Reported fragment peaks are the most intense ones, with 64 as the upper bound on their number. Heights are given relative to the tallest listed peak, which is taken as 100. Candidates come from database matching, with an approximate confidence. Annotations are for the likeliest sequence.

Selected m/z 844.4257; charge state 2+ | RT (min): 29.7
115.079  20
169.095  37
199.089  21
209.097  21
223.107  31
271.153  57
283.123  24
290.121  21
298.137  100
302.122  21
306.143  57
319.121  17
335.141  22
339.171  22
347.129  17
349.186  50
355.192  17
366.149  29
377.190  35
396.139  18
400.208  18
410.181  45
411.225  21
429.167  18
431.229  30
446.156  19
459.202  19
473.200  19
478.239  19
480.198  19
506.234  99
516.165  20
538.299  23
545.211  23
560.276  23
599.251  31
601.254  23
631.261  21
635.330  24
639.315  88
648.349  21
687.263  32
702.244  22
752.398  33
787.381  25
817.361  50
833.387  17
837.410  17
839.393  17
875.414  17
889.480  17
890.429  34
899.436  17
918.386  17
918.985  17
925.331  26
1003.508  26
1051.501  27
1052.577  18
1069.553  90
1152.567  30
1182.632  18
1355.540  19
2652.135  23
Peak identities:
639.315: y6
752.398: y7
1069.553: y10
1182.632: y11
209.097: b2
306.143: b3
377.190: b4
506.234: b5
1051.501: y10-H2O
478.239: a5
411.225: int. PAEI
431.229: int. IPGY
Match: (-17.03)-QPPAEIPGYLPADTVH
Estimated confidence: 90%
Mods: cyclisation to pyroglutamate on the N-terminus; Formula: C78H114N18O24; Calculated mass: 1686.8253 Da; Explained intensity: 29%; Cleavages seen: 7 of 15; Protein match: Leucine-rich alpha-2-glycoprotein (LRG1, P02750); Stretches of unproven order: Q1-P2, P7-Y9, P11-H16

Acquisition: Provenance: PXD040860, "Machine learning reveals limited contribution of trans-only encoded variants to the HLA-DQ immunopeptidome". Sample organism: Homo sapiens. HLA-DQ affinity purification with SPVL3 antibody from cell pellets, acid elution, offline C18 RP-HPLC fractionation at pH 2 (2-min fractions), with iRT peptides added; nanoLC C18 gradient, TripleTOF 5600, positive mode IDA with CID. Sample details: run type: fraction series; strain: IHW09023; material: HLA-homozygous B lymphoblastoid cells; medium: RPMI with 15% fetal bovine serum and sodium pyruvate; extract: HLA-DQ-bound peptides (SPVL3 antibody affinity eluate); fraction: RP-HPLC fraction 22. The peptides were not produced by a protease digestion step. These spectra were measured on TripleTOF 5600.